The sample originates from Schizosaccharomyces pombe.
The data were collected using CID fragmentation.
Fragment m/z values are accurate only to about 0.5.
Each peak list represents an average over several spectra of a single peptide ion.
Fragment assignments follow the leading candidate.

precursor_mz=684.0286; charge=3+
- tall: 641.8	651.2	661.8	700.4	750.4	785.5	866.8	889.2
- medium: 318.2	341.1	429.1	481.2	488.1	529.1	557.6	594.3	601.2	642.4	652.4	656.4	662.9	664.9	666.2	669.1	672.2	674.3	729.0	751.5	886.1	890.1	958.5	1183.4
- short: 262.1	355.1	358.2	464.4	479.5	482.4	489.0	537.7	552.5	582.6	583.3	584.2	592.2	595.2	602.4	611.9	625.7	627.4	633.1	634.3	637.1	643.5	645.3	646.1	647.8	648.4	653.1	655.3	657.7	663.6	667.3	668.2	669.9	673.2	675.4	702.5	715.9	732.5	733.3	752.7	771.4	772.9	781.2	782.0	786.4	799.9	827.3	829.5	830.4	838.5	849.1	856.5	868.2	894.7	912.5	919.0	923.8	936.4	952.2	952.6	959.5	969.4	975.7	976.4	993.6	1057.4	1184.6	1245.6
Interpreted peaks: b2 at 262.1, y3 at 318.2, y4 at 481.2, y4 iso1 at 482.4, b4 at 488.1, b4 iso1 at 489.0, b9++ at 529.1, b10++ at 557.6, b5-H2O at 583.3, b5-NH3 at 584.2, b11-H2O++ at 592.2, y5 at 594.3, y5 iso1 at 595.2, b5 or b11++ at 601.2, y6-NH3 at 634.3, b12-H2O++ at 641.8, y6 at 651.2, b13++ at 700.4, b14++ at 729.0, y7-NH3 at 733.3, y7 at 750.4, y7 iso1 at 751.5, b15++ at 785.5, b7 at 827.3, y16-H2O++ at 829.5, y16++ at 838.5, b16++ at 866.8, y17-H2O++ at 886.1, y9 at 936.4, b8 at 958.5, b8 iso1 at 959.5, y10 at 993.6, b9 at 1057.4
Proposed peptide: NM[+15.9949]IILPEMVGSVVGIYNGK
Certainty: near certain, 99%
Next best: none
Modifications: oxidation on M2 | Elemental formula: C91H152N22O27S2 | Calculated mass: 2049.0639 Da | Explained intensity: 53%